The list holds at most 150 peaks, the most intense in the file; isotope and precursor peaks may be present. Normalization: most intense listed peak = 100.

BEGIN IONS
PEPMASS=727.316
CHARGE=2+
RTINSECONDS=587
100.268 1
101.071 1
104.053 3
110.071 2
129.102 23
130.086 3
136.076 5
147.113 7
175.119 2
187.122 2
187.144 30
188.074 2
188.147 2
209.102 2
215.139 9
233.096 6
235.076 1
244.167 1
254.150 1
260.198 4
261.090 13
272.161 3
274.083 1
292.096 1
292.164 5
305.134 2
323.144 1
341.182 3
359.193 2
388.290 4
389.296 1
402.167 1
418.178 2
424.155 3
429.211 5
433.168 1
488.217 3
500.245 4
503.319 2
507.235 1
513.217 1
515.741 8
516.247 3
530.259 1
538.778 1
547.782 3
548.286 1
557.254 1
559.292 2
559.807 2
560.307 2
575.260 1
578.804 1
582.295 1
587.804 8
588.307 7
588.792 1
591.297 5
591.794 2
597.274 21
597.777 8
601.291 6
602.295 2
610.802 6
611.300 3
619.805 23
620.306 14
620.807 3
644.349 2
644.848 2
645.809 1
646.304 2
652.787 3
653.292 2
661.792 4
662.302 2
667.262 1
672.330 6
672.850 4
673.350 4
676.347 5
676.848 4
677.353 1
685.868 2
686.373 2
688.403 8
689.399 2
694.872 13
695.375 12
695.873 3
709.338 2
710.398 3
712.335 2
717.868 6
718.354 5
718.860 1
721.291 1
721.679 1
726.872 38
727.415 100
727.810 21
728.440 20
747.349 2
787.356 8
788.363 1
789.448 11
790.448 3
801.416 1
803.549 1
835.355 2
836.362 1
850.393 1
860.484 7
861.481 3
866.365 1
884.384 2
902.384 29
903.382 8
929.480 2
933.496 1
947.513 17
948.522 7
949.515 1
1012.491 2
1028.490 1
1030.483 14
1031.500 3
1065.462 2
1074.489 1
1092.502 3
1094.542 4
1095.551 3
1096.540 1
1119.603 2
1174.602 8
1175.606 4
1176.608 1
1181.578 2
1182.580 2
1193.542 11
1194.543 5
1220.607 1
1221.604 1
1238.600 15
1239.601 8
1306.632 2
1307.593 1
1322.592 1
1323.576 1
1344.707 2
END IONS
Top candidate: MEYKDDATAGN[Ammonia-loss]GAK, 70%
Ions assigned:
ion	m/z
imm M	104.053
y1-18	129.102
y1-17	130.086
imm Y	136.076
y1	147.113
a2	233.096
b2	261.090
b3	424.155
y5	429.211
y6	500.245
y11-17(2+)	507.235
b9(2+)	513.217
y11(2+)	515.741
y11(2+) iso1	516.247
y12(2+)	597.274
y12(2+) iso1	597.777
y7	601.291
y7 iso1	602.295
y13-18(2+)	652.787
y13-18(2+) iso1	653.292
y13(2+)	661.792
y8	672.330
y9	787.356
y9 iso1	788.363
y10-18	884.384
y10	902.384
y10 iso1	903.382
y11	1030.483
y12	1193.542
y12 iso1	1194.543
y13	1322.592

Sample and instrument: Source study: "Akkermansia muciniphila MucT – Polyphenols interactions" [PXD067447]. The sample was taken from Akkermansia muciniphila ATCC BAA-835. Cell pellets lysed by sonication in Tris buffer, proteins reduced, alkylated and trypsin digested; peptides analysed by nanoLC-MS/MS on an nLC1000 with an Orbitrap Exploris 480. Experimental condition: strain: MucT (ATCC BAA-835); material: cells; medium: basal medium; treatment: vehicle control; time: 21 h. The digestion used trypsin. Recorded with HCD fragmentation (instrument: Orbitrap Exploris 480).